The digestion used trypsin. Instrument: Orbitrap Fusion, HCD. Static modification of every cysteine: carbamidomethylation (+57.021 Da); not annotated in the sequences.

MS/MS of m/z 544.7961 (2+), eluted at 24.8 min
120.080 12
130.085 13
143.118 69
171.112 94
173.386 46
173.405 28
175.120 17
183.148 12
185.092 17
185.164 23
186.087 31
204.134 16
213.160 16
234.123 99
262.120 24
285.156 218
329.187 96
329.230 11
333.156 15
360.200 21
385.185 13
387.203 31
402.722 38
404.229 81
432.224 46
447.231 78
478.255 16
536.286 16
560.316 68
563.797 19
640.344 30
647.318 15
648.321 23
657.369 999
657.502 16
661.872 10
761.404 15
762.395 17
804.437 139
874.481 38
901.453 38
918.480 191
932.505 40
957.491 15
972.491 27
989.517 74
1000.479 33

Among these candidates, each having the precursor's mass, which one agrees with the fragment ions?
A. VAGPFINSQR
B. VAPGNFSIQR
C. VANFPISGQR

C = VANFPISGQR. b and y ions matched: 4 for A, 4 for B and 13 for C.

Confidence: confident
Identified fragments:
- F immonium, 120.080
- a2, 143.118
- b2, 171.112
- y1, 175.120
- int. AN, 186.087
- int. NF-CO, 234.123
- int. NF, 262.120
- b3, 285.156
- y6^2, 329.187
- int. ANF, 333.156
- y3, 360.200
- y7^2, 402.722
- a4, 404.229
- b4, 432.224
- y4, 447.231
- p-NH3^2, 536.286
- y5, 560.316
- y6-NH3, 640.344
- y6, 657.369
- y7, 804.437
- y8-NH3, 901.453
- y8, 918.480
- y9-NH3, 972.491
- y9, 989.517